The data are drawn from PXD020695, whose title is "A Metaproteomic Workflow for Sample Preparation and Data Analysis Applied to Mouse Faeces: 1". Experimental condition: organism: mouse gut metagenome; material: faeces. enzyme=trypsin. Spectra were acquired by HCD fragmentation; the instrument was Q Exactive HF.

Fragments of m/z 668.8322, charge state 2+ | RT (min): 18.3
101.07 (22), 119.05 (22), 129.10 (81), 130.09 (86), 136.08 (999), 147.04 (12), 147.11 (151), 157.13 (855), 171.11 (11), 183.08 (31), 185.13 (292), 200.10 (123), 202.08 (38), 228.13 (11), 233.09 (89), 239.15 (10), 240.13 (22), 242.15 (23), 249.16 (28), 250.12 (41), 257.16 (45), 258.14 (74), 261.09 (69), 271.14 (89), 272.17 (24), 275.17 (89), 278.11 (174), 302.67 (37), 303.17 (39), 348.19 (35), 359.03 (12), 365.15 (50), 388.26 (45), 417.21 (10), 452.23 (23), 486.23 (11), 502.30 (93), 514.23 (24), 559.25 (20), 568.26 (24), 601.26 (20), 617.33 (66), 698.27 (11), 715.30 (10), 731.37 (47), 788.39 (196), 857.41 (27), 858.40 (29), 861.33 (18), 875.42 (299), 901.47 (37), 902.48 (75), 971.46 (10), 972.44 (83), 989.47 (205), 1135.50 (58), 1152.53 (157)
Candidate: AIYNSGNDNLQK
Confidence: very high, 99%
Mods: none
Calculated mass: 1335.6419 Da
Precursor mass error: +5.9 ppm
Matched intensity: 84%
Bond coverage: 10 of 11
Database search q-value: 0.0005
Measured neutral mass: 1335.650 Da
Residues the ladder does not order: A1-I2
Peak annotations:
- imm Q, 101.07
- y1-H2O, 129.10
- y1-NH3, 130.09
- imm Y, 136.08
- y1, 147.11
- a2, 157.13
- b2, 185.13
- internal-NS, 202.08
- internal-NL, 228.13
- internal-LQ, 242.15
- internal-YN-CO, 250.12
- y2-H2O, 257.16
- y2-NH3, 258.14
- y2, 275.17
- internal-YN, 278.11
- b3, 348.19
- internal-YNS, 365.15
- y3, 388.26
- y9-H2O^2+, 486.23
- y4, 502.30
- y10-NH3^2+, 568.26
- y5, 617.33
- y6, 731.37
- y7, 788.39
- y8-H2O, 857.41
- y8-NH3, 858.40
- y8, 875.42
- y9-H2O, 971.46
- y9-NH3, 972.44
- y9, 989.47
- y10-NH3, 1135.50
- y10, 1152.53